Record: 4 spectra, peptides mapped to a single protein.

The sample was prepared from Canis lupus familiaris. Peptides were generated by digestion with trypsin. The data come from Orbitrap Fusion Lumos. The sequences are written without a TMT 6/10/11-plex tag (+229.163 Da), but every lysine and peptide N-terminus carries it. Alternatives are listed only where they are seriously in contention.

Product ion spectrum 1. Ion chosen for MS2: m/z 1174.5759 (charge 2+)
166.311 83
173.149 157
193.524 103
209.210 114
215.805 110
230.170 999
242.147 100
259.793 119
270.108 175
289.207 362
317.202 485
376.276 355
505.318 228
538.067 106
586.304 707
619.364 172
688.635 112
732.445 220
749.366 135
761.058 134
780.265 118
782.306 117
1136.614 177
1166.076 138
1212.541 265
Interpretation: SPGDYSNFDQEFLNEK
Certainty: 99%
Identified fragments: 230.170 [tag ion], 586.304 [b4], 317.202 [b1], 289.207 [a1], 376.276 [y1], 1212.541 [b9], 505.318 [y2], 732.445 [y4], 1136.614 [y7], 270.108 [internal PGD], 619.364 [y3], 749.366 [b5]

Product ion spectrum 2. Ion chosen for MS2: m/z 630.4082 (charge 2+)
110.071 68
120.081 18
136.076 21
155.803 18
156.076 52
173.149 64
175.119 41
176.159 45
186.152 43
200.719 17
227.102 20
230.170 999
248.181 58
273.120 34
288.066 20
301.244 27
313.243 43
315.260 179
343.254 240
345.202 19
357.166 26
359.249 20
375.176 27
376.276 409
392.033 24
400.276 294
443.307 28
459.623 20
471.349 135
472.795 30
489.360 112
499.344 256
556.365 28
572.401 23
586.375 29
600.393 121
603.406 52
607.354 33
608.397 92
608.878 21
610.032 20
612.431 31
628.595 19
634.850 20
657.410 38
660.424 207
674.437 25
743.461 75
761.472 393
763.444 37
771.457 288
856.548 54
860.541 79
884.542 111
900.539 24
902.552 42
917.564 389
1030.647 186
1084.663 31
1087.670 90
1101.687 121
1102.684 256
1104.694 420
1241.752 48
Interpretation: LGVTGNIK
Certainty: 99%
Identified fragments: 230.170 [tag ion], 376.276 [y1], 761.472 [y5], 917.564 [y7], 400.276 [b2], 771.457 [b6], 499.344 [b3], 343.254 [b1], 660.424 [y4], 315.260 [a1], 471.349 [a3], 600.393 [b4], 489.360 [y2], 884.542 [b7], 860.541 [y6], 743.461 [y5-H2O], 856.548 [a7], 603.406 [y3], 657.410 [b5], 273.120 [internal TGN], 586.375 [y3-NH3], 900.539 [y7-NH3], 572.401 [a4], 359.249 [y1-NH3]

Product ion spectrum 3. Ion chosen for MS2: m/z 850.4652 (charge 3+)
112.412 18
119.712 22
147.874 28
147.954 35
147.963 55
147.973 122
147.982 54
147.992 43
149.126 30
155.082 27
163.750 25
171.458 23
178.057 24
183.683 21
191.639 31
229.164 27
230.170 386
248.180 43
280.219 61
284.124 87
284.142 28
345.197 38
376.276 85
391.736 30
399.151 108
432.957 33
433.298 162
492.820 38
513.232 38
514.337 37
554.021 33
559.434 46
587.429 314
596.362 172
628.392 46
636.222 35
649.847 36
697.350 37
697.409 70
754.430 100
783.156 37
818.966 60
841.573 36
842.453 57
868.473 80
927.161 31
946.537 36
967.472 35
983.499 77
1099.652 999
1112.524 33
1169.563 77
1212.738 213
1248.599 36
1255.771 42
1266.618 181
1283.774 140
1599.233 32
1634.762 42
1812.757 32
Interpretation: KPGVSGDIAPGEDNGTYGK
Certainty: 99%
Identified fragments: 1099.652 [b7], 230.170 [tag ion], 587.429 [b1], 1212.738 [b8], 1266.618 [y10], 596.362 [y3], 433.298 [y2], 1283.774 [b9], 399.151 [internal PGED], 754.430 [y5], 284.124 [internal PGE], 376.276 [y1], 868.473 [y6], 1169.563 [y9], 983.499 [y7], 697.409 [y4], 559.434 [a1], 1255.771 [a9], 492.820 [b6++], 513.232 [internal PGVSGD], 1248.599 [y10-H2O], 155.082 [internal PG]

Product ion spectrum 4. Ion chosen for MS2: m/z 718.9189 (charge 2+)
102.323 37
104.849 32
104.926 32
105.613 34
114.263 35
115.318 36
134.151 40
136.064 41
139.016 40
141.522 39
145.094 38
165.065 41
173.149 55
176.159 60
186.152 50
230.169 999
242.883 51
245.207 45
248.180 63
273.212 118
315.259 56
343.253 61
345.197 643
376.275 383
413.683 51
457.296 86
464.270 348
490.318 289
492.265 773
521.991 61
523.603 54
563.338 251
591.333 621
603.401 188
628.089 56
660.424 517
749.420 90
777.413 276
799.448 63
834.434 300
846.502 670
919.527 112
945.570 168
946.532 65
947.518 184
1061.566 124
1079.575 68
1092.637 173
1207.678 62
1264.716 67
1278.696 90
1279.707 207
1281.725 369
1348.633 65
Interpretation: DFVWGLNK
Certainty: 99%
Identified fragments: 230.169 [tag ion], 492.265 [b2], 846.502 [y5], 345.197 [b1], 591.333 [b3], 660.424 [y4], 376.275 [y1], 464.270 [a2], 834.434 [b5], 490.318 [y2], 777.413 [b4], 563.338 [a3], 603.401 [y3], 947.518 [b6], 1092.637 [y7], 945.570 [y6], 1061.566 [b7], 919.527 [a6], 749.420 [a4]

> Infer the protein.
Protein kinase C delta type (PRKCD, Q5PU49).

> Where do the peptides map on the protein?
DFVWGLNK (177-184), KPGVSGDIAPGEDNGTYGK (316-334), LGVTGNIK (589-596), SPGDYSNFDQEFLNEK (624-639).

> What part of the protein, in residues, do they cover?
Of 674 residues, they cover 51 (8%).